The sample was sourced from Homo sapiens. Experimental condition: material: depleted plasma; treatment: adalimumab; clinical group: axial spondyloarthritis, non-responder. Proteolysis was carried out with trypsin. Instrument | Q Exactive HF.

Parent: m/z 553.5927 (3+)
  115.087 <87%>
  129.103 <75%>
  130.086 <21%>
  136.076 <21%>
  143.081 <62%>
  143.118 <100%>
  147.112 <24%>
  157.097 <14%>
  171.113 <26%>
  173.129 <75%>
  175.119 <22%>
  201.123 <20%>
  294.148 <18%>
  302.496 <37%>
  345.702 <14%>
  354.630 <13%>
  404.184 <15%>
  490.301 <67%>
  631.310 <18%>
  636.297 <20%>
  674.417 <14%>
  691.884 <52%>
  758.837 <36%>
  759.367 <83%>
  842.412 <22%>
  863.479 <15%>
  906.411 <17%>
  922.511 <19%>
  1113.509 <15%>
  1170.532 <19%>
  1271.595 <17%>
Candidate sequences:
1) AASGTTGTYQEW[Oxidation]KDK, very weak, 35%
Neutral mass: 1657.756 Da
Labelled peaks:
a2 115.087
y1-H2O 129.103
y1-NH3 130.086
imm Y 136.076
b2 143.081
y1 147.112
y10 2+ 636.297
y13 2+ 758.837
y8 1113.509
y9 1170.532
y10 1271.595